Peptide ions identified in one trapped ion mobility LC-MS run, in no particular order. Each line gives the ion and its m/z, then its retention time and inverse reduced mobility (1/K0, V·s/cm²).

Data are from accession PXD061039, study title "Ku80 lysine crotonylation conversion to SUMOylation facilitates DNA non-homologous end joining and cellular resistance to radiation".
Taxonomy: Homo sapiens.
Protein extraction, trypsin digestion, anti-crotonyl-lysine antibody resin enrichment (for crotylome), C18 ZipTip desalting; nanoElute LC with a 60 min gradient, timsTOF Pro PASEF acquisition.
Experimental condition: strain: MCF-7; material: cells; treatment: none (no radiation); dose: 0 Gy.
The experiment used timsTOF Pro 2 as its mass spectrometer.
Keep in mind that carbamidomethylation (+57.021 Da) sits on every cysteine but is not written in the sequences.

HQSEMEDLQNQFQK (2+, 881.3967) RT 22.4 min; 1/K0 = 1.079
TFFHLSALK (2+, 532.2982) RT 35.6 min; 1/K0 = 0.878
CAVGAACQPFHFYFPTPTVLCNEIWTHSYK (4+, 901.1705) RT 78.9 min; 1/K0 = 1.130
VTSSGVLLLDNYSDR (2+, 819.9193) RT 45.8 min; 1/K0 = 1.086
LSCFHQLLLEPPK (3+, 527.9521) RT 41.8 min; 1/K0 = 0.823
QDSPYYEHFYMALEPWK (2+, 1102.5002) RT 68.2 min; 1/K0 = 1.233
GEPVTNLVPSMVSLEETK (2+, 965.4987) RT 64.2 min; 1/K0 = 1.165
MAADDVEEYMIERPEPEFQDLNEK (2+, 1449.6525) RT 59.5 min; 1/K0 = 1.353
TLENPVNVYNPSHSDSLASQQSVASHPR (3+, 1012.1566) RT 30.7 min; 1/K0 = 1.157
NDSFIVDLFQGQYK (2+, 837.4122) RT 76.3 min; 1/K0 = 1.078
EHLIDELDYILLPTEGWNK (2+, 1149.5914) RT 82.0 min; 1/K0 = 1.273
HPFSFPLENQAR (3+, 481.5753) RT 32.2 min; 1/K0 = 0.777
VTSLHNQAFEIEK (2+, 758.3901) RT 19.0 min; 1/K0 = 1.042
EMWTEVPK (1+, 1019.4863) RT 26.3 min; 1/K0 = 1.236
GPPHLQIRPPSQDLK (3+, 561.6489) RT 22.3 min; 1/K0 = 0.838
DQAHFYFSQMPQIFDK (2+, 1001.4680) RT 66.3 min; 1/K0 = 1.180
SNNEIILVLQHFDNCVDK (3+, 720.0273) RT 70.9 min; 1/K0 = 1.001
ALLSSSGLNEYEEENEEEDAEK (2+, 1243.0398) RT 39.4 min; 1/K0 = 1.246
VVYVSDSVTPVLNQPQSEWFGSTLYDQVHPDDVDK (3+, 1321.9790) RT 76.0 min; 1/K0 = 1.148
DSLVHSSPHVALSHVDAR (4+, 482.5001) RT 17.1 min; 1/K0 = 0.832
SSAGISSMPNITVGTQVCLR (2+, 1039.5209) RT 55.6 min; 1/K0 = 1.186
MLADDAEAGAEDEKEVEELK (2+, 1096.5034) RT 35.4 min; 1/K0 = 1.317
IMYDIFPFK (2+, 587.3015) RT 69.7 min; 1/K0 = 0.906
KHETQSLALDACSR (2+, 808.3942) RT 6.9 min; 1/K0 = 1.059
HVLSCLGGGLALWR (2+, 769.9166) RT 55.4 min; 1/K0 = 1.058
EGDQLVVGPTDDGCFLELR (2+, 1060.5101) RT 66.5 min; 1/K0 = 1.208
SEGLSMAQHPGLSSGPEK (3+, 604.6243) RT 18.3 min; 1/K0 = 0.815
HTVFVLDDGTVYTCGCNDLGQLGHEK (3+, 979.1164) RT 50.6 min; 1/K0 = 1.137
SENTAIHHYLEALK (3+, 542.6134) RT 27.6 min; 1/K0 = 0.881
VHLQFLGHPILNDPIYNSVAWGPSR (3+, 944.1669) RT 69.6 min; 1/K0 = 1.027
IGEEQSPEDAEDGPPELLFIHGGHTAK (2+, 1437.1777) RT 44.8 min; 1/K0 = 1.356
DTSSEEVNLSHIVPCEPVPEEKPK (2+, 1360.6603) RT 43.3 min; 1/K0 = 1.343
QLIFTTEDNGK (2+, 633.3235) RT 25.3 min; 1/K0 = 0.957
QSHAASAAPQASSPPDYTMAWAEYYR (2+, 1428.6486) RT 49.9 min; 1/K0 = 1.353
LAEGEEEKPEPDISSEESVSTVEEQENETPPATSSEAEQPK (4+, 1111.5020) RT 35.7 min; 1/K0 = 1.172
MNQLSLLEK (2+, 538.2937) RT 31.8 min; 1/K0 = 0.883
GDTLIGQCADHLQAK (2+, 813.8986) RT 20.2 min; 1/K0 = 1.122
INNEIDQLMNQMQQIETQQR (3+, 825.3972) RT 75.3 min; 1/K0 = 1.009
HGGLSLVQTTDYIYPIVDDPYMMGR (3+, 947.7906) RT 77.5 min; 1/K0 = 0.976
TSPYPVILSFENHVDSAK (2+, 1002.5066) RT 54.8 min; 1/K0 = 1.239
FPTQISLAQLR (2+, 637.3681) RT 51.7 min; 1/K0 = 0.953
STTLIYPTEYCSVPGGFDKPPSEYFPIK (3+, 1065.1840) RT 71.7 min; 1/K0 = 1.061
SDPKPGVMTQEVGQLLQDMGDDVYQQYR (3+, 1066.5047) RT 80.2 min; 1/K0 = 1.081
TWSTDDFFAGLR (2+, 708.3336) RT 67.3 min; 1/K0 = 0.983